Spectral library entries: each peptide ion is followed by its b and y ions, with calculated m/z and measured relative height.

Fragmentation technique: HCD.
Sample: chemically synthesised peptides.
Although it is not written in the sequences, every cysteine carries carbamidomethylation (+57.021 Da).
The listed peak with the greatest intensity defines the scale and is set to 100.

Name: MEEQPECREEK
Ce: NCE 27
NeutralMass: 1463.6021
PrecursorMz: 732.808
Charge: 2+
masses: [147.113, 261.090, 276.155, 390.133, 405.198, 474.216, 518.192, 538.245, 561.299, 595.234, 602.767, 659.756, 667.288, 721.330, 744.287, 850.372, 947.425, 1060.419, 1075.484, 1189.461, 1204.526, 1318.504, 1333.569]
heights: [9, 31, 13, 24, 1, 8, 22, 13, 4, 1, 33, 5, 14, 10, 3, 5, 100, 2, 12, 13, 10, 12, 2]
ann: ["y1", "b2", "y2", "b3", "y3", "y7++", "b4", "y8++", "y4", "b9++", "y9++", "b10++", "y10++", "y5", "b6", "y6", "y7", "b8", "y8", "b9", "y9", "b10", "y10"]

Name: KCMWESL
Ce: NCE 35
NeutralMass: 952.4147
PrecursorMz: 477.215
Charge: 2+
masses: [132.102, 219.134, 289.133, 303.630, 420.173, 606.253, 735.295, 822.327]
heights: [94, 100, 13, 4, 21, 25, 25, 11]
ann: ["y1", "y2", "b2", "b4++", "b3", "b4", "b5", "b6"]

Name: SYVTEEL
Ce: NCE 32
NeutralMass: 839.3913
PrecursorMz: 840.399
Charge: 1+
masses: [132.102, 251.103, 261.145, 350.171, 390.187, 451.219, 491.235, 580.261, 709.304]
heights: [12, 100, 11, 30, 5, 16, 5, 5, 2]
ann: ["y1", "b2", "y2", "b3", "y3", "b4", "y4", "b5", "b6"]

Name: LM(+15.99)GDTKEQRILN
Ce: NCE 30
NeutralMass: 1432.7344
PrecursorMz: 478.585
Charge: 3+
masses: [133.061, 246.145, 261.127, 433.175, 450.767, 501.291, 515.330, 538.264, 558.804, 587.315, 594.806, 643.389, 660.832, 772.431, 900.526]
heights: [75, 9, 17, 12, 15, 45, 9, 13, 9, 98, 16, 18, 100, 35, 6]
ann: ["y1", "y2", "b2", "b4", "y7++", "y8++", "y4", "b9++", "y9++", "y10++", "b10++", "y5", "y11++", "y6", "y7"]

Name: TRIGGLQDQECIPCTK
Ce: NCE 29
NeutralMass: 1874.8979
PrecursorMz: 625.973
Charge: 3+
masses: [147.113, 248.160, 253.126, 258.156, 299.687, 363.716, 371.240, 389.683, 408.191, 421.230, 428.262, 485.283, 505.244, 549.781, 598.367, 618.328, 629.796, 726.426, 778.359, 841.453, 907.401, 969.511, 1035.460, 1098.554, 1150.487, 1258.584, 1371.669]
heights: [3, 6, 5, 6, 3, 5, 3, 2, 7, 8, 3, 12, 100, 9, 30, 12, 4, 23, 24, 18, 17, 7, 3, 6, 6, 3, 2]
ann: ["y1", "y2", "y4++", "b2", "b6++", "b7++", "b3", "y6++", "y3", "b8++", "b4", "b5", "y4", "b10++", "b6", "y5", "b11++", "b7", "y6", "b8", "y7", "b9", "y8", "b10", "y9", "b11", "b12"]

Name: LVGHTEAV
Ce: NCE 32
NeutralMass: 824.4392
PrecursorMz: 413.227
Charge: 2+
masses: [118.086, 189.123, 213.160, 319.169, 407.240, 419.214, 508.288, 556.273, 613.294, 637.330, 708.367, 712.362]
heights: [100, 44, 21, 9, 15, 7, 11, 15, 56, 32, 41, 38]
ann: ["y1", "y2", "b2", "b6++", "b4", "y4", "b5", "y5", "y6", "b6", "b7", "y7"]

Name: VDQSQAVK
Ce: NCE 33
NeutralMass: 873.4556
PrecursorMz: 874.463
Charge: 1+
masses: [147.113, 215.103, 246.181, 317.218, 343.161, 430.193, 445.277, 532.309, 558.252, 629.289, 660.367, 728.357, 775.394]
heights: [42, 15, 18, 50, 46, 45, 27, 57, 24, 100, 52, 18, 35]
ann: ["y1", "b2", "y2", "y3", "b3", "b4", "y4", "y5", "b5", "b6", "y6", "b7", "y7"]

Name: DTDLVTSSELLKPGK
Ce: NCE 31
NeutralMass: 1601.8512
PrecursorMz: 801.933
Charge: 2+
masses: [147.113, 204.134, 217.082, 301.187, 332.109, 429.282, 445.193, 542.366, 544.261, 579.840, 636.382, 645.309, 655.450, 693.896, 732.341, 744.419, 784.493, 819.373, 871.525, 948.416, 958.557, 1059.604, 1061.500, 1158.673, 1174.584, 1271.757, 1386.784]
heights: [5, 9, 12, 71, 100, 25, 54, 7, 18, 4, 5, 7, 8, 3, 2, 2, 6, 1, 21, 2, 28, 75, 3, 26, 2, 3, 3]
ann: ["y1", "y2", "b2", "y3", "b3", "y4", "b4", "y5", "b5", "y11++", "y12++", "b6", "y6", "y13++", "b7", "y14++", "y7", "b8", "y8", "b9", "y9", "y10", "b10", "y11", "b11", "y12", "y13"]

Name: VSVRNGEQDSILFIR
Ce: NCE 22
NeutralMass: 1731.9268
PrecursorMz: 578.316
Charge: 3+
masses: [175.119, 187.108, 274.681, 288.203, 331.223, 371.696, 374.739, 435.271, 435.725, 442.277, 493.239, 496.282, 536.755, 548.355, 593.297, 613.342, 649.839, 661.440, 723.373, 724.386, 742.384, 748.472, 773.920, 817.436, 863.499, 870.443, 985.470, 991.557, 1072.502, 1185.586]
heights: [5, 12, 5, 8, 3, 7, 1, 45, 14, 3, 29, 8, 33, 100, 12, 2, 7, 27, 2, 10, 20, 24, 26, 32, 26, 5, 6, 5, 11, 7]
ann: ["y1", "b2", "y4++", "y2", "y5++", "b7++", "y6++", "y3", "b8++", "b4", "b9++", "y8++", "b10++", "y4", "b11++", "b6", "b12++", "y5", "b13++", "y12++", "b7", "y6", "y13++", "y14++", "y7", "b8", "b9", "y8", "b10", "b11"]

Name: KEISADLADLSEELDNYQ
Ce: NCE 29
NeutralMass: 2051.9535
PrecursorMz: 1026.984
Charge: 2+
masses: [147.076, 258.145, 310.140, 371.229, 424.183, 458.261, 528.782, 529.298, 539.210, 572.298, 636.820, 644.325, 652.294, 701.341, 757.409, 757.883, 781.336, 815.396, 828.446, 872.418, 910.379, 943.473, 953.949, 997.411, 1056.557, 1110.495, 1143.589, 1272.632, 1401.674, 1514.758]
heights: [70, 6, 100, 29, 16, 7, 4, 20, 12, 4, 3, 29, 12, 15, 33, 3, 5, 10, 41, 7, 3, 40, 35, 6, 47, 2, 17, 15, 11, 2]
ann: ["y1", "b2", "y2", "b3", "y3", "b4", "b10++", "b5", "y4", "b11++", "b12++", "b6", "y5", "b13++", "b7", "b14++", "y6", "b15++", "b8", "b16++", "y7", "b9", "b17++", "y8", "b10", "y9", "b11", "b12", "b13", "b14"]

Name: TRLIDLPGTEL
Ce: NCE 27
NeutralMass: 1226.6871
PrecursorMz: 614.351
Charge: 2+
masses: [132.102, 258.156, 261.145, 362.192, 371.240, 405.248, 433.758, 484.282, 484.324, 516.266, 548.803, 599.351, 629.350, 712.435, 809.488, 866.509, 967.557, 1096.600]
heights: [7, 2, 6, 3, 1, 4, 3, 4, 6, 53, 6, 28, 4, 100, 1, 13, 26, 16]
ann: ["y1", "b2", "y2", "y3", "b3", "b7++", "b8++", "b9++", "b4", "y5", "b10++", "b5", "y6", "b6", "b7", "b8", "b9", "b10"]

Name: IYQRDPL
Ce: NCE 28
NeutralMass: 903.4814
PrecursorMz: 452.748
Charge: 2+
masses: [132.102, 229.155, 277.155, 338.674, 344.182, 387.201, 396.206, 500.283, 561.314, 628.341, 676.341, 773.394, 791.405]
heights: [8, 16, 7, 6, 2, 2, 8, 12, 3, 100, 15, 2, 92]
ann: ["y1", "y2", "b2", "b5++", "y3", "b6++", "y6++", "y4", "b4", "y5", "b5", "b6", "y6"]

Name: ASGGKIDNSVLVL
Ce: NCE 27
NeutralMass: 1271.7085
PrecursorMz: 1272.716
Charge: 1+
masses: [401.214, 514.298, 629.325, 743.368, 830.400, 872.509, 929.469, 1000.604, 1042.553, 1057.625, 1114.647, 1141.621]
heights: [9, 26, 21, 14, 14, 1, 42, 2, 54, 2, 5, 100]
ann: ["b5", "b6", "b7", "b8", "b9", "y8", "b10", "y9", "b11", "y10", "y11", "b12"]